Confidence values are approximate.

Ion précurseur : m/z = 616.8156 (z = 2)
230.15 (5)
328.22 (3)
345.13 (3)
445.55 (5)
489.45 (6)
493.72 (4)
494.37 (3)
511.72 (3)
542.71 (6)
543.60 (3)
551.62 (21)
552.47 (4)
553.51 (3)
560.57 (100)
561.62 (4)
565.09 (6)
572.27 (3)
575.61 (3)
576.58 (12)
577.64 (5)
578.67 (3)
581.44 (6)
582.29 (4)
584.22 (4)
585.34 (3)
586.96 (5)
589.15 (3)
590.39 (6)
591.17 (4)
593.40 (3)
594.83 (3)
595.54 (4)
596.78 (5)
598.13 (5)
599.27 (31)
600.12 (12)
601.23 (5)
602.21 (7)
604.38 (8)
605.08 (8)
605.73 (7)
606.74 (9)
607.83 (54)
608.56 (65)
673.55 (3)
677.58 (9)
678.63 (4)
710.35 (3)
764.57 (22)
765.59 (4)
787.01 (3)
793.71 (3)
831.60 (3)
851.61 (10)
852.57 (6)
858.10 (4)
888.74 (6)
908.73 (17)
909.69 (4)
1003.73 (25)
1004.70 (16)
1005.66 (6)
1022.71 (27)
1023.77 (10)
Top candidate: LPNGSSTSSQVR
P(correct): 99%
Alternatives: none
Formula: C49H85N17O20
Intensity explained: 48%
Cleavages seen: 9 of 11
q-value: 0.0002
Neutral mass: 1231.617 Da
What each peak is: 560.57 = y11(2+), 607.83 = precursor-18(2+), 1022.71 = y10, 764.57 = y7, 551.62 = y11-18(2+), 908.73 = y9, 576.58 = y5, 851.61 = y8, 1023.77 = y10 isotope, 677.58 = y6, 852.57 = y8 isotope, 489.45 = y4, 577.64 = y5 isotope, 678.63 = y6 isotope, 909.69 = y9 isotope, 765.59 = y7 isotope, 831.60 = b9

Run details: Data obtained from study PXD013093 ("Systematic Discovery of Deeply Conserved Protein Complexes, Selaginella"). Organism: Selaginella moellendorffii. Conditions of this sample: run type: fraction series; material: green tissue; extract: native protein extract, size exclusion chromatography; fraction: SEC fraction 23. The digest was prepared with trypsin. For these measurements the instrument was Orbitrap Fusion Lumos. The fragment scans are low resolution (about ±0.5 m/z).